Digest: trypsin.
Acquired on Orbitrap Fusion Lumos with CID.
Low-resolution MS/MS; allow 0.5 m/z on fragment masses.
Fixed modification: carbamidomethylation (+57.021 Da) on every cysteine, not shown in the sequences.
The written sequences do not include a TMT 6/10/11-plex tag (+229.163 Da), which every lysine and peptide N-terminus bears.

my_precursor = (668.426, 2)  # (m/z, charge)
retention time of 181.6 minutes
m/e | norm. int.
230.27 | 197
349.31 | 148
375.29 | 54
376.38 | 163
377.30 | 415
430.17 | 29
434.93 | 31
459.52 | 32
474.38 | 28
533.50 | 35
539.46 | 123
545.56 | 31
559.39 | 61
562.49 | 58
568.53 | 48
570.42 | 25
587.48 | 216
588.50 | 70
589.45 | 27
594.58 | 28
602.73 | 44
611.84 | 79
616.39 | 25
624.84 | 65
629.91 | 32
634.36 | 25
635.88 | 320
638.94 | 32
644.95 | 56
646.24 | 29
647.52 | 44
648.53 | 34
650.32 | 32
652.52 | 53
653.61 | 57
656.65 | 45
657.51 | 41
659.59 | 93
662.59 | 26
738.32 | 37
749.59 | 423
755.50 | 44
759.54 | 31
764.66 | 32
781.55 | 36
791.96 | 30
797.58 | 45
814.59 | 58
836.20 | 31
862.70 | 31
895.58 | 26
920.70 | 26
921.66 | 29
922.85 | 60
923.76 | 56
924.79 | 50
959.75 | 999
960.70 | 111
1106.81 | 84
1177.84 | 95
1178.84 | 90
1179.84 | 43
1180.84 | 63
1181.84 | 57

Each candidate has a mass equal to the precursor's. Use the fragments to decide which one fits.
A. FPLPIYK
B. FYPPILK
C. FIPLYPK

FPLPIYK, labeled A. Tally of matched b and y ions: 11 for A, 5 for B and 7 for C.

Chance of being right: 99%
Peak annotations:
  959.75 y6
  749.59 y4
  377.30 b1
  587.48 b3
  376.38 y1
  349.31 a1
  539.46 y2
  960.70 b6
  659.59 p-H2O++
  588.50 b3 isotope
  559.39 a3
  375.29 y4++
  652.52 y3
  797.58 b5
  862.70 y5
  474.38 b2